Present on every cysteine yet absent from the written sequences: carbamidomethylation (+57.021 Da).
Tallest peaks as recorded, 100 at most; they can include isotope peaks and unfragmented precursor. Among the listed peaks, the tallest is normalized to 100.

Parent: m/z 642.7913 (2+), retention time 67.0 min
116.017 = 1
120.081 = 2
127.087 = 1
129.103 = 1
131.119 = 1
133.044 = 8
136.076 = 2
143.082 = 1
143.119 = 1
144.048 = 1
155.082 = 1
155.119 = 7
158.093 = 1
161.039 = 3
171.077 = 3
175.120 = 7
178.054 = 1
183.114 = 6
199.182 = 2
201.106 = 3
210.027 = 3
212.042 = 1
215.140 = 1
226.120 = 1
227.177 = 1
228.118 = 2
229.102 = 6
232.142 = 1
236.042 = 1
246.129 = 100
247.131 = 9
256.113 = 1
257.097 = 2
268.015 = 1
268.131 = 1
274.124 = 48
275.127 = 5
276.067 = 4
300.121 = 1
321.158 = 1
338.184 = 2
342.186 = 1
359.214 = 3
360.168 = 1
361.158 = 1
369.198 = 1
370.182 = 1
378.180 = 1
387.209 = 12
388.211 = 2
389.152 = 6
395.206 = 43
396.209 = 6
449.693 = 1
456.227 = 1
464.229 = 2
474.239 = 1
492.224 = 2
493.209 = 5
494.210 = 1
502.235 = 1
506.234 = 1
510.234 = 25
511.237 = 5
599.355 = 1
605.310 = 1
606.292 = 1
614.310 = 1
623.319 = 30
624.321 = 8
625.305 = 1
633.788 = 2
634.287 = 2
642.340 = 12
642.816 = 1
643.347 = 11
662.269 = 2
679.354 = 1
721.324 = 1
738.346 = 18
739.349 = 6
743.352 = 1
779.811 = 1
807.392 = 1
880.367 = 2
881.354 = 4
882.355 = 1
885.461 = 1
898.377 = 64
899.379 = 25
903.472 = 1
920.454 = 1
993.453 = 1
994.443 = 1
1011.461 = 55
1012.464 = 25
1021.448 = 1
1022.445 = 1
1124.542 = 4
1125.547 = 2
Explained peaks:
| m/z | ion |
|---|---|
| 175.120 | y1 +R |
| 338.184 | y2 +Y |
| 395.206 | y3 +G |
| 510.234 | y4 +D |
| 623.319 | y5 +I |
| 738.346 | y6 +D |
| 898.377 | y7 +C |
| 449.693 | y7^2+ |
| 1011.461 | y8 +I |
| 506.234 | y8^2+ |
| 1124.542 | y9 +L |
| 274.124 | b2 +CL |
| 387.209 | b3 +I |
| 662.269 | b5 +CD |
| 158.093 | y1-17 |
| 321.158 | y2-17 |
| 378.180 | y3-17 |
| 492.224 | y4-18 |
| 493.209 | y4-17 |
| 605.310 | y5-18 |
| 606.292 | y5-17 |
| 721.324 | y6-17 |
| 880.367 | y7-18 |
| 881.354 | y7-17 |
| 993.453 | y8-18 |
| 994.443 | y8-17 |
| 256.113 | b2-18 |
| 369.198 | b3-18 |
| 133.044 | a1 |
| 246.129 | a2 |
| 359.214 | a3 |
| 633.788 | p-18^2+ |
| 199.182 | int LI-28 |
| 227.177 | int LI |
| 276.067 | int CD |
| 389.152 | int ICD |
| 502.235 | int LICD |
| 136.076 | imm Y |
| 247.131 | a2 13C |
| 275.127 | b2 13C |
| 388.211 | b3 13C |
| 396.209 | y3 13C |
| 494.210 | y4-17 13C |
| 511.237 | y4 13C |
| 624.321 | y5 13C |
| 634.287 | p-18^2+ 13C |
| 739.349 | y6 13C |
| 882.355 | y7-17 13C |
| 899.379 | y7 13C |
| 1012.464 | y8 13C |
| 1125.547 | y9 13C |
Putative peptide: CLICDIDGYR, secure
Calculated monoisotopic mass: 1283.5638 Da
Mass error: +3.3 ppm
Intensity explained: 85%
Bond coverage: 9 of 9
Precursor neutral mass: 1283.568 Da

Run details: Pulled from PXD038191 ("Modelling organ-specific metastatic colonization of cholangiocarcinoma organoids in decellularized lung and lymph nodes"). Source organism: Homo sapiens. Sample conditions: material: decellularized lung tissue. The enzyme used for digestion was trypsin. Instrument: Orbitrap Fusion Lumos, HCD.